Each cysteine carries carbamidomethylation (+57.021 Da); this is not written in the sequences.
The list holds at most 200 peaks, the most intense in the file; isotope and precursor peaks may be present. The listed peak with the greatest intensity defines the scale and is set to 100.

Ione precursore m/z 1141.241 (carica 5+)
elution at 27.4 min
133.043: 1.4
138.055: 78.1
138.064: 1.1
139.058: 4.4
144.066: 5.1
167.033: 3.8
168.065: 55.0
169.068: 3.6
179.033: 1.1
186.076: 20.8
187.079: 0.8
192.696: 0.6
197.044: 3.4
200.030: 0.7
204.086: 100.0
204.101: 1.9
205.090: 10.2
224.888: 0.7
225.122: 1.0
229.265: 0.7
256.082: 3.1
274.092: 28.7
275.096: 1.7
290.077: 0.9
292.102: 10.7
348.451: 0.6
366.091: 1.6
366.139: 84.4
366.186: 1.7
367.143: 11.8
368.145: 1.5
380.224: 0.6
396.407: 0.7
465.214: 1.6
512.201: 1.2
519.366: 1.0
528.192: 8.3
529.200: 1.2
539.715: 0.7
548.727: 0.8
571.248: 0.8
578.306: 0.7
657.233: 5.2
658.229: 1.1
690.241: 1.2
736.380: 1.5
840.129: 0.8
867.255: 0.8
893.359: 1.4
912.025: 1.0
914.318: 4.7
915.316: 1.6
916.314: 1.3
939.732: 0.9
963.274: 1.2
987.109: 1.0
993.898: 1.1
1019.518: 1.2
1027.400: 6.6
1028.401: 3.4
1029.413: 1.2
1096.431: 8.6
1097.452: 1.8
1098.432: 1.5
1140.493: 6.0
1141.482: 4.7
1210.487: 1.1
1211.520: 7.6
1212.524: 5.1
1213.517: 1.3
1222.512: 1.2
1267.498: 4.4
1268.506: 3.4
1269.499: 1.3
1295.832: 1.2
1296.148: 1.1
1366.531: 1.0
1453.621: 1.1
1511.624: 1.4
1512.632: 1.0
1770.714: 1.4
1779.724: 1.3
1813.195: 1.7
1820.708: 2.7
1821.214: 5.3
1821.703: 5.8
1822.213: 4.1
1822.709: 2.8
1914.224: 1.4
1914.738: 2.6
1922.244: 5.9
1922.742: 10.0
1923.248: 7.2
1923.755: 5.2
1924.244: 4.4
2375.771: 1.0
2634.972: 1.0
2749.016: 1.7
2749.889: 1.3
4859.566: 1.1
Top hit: not identified
Precursor neutral mass: 5701.169 Da

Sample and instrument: Taxonomy: Homo sapiens. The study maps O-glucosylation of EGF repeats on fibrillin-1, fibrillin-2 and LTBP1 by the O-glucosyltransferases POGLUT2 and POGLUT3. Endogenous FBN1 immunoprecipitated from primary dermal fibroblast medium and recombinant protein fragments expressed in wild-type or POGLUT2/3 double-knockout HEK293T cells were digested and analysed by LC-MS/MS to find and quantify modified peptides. Conditions of this sample: strain: HEK293T; material: recombinant protein purified from conditioned medium; genotype: POGLUT2 and POGLUT3 double knockout; protein: FBN1 C-terminal fragment. Peptides were generated by digestion with trypsin. How were the spectra acquired? On Q Exactive, using HCD.